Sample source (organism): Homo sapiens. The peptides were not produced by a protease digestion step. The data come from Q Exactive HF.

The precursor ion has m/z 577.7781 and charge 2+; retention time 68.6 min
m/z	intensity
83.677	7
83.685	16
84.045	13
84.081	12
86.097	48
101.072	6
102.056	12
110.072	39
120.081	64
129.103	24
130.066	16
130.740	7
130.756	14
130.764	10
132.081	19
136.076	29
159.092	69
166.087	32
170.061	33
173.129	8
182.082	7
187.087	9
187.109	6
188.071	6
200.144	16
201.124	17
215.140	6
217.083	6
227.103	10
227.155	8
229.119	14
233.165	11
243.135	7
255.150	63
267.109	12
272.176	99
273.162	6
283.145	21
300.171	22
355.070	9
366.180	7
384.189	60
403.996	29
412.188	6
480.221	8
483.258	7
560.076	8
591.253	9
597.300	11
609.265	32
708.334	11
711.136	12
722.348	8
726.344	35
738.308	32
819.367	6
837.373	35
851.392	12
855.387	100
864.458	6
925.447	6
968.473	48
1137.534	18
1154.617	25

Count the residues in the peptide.
A total of 9 residues.

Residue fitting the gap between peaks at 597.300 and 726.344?
It works out to 129.044, which fits glutamate (E) (residue mass 129.043).

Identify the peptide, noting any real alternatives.
WLEENVHEV (99%)

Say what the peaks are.
| m/z | ion |
|---|---|
| 855.387 | y7 |
| 272.176 | a2 |
| 159.092 | imm(W) |
| 384.189 | y3 |
| 968.473 | y8 |
| 86.097 | imm(L/I) |
| 110.072 | imm(H) |
| 726.344 | y6 |
| 837.373 | y7-H2O |
| 300.171 | b2 |
| 229.119 | y2-H2O |
| 84.045 | imm(E-H2O) |
| 102.056 | imm(E) |
| 267.109 | internal HE |
| 597.300 | y5 |
| 708.334 | y6-H2O |
| 480.221 | internal ENVH |
| 243.135 | internal LE |
| 366.180 | y3-H2O |
| 483.258 | y4 |
| 215.140 | internal LE-CO |

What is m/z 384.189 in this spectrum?
Identity of m/z 384.189: y3 - the last 3 residues (HEV), charge 1+.

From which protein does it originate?
Ribosome quality control complex subunit TCF25 (TCF25, Q9BQ70), residues 518 to 526.

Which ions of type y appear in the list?
y3, y4, y5, y6, y7 and y8.